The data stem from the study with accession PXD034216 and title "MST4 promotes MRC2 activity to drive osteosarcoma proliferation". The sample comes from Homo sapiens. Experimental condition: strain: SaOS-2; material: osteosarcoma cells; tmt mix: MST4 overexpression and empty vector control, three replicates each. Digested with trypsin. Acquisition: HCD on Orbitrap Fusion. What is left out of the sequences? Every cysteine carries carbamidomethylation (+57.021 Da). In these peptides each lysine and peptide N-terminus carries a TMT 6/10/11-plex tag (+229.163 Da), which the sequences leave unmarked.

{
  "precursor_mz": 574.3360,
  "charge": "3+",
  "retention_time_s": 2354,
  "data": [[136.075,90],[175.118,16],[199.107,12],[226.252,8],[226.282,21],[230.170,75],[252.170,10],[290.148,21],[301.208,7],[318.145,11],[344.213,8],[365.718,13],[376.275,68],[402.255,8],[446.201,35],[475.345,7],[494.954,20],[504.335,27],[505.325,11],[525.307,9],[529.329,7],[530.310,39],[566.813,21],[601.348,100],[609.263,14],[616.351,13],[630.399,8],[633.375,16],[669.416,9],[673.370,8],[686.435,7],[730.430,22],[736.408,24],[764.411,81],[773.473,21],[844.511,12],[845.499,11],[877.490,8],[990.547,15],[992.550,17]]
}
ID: ATAGAYIASQT[Dehydrated]VK 85%
PTMs: dehydration on T11 | Calculated monoisotopic mass: 1719.9925 Da | Error: -3.7 ppm | Explained intensity: 59% | Cleavages seen: 10 of 12 | Taxon: Homo sapiens | Neutral mass: 1719.986 Da | Order taken from the database: A3-G4, Q10-T11
Assigned peaks: imm. Y at 136.075 | cleaved tag at 230.170 | b(1) at 301.208 | y(1) at 376.275 | b(2) at 402.255 | y(2) at 475.345 | b(4) at 530.310 | b(5) at 601.348 | y(10)-17(2+) at 616.351 | y(4)-17 at 669.416 | y(4) at 686.435 | b(6) at 764.411 | y(5) at 773.473 | y(6) at 844.511 | b(7) at 877.490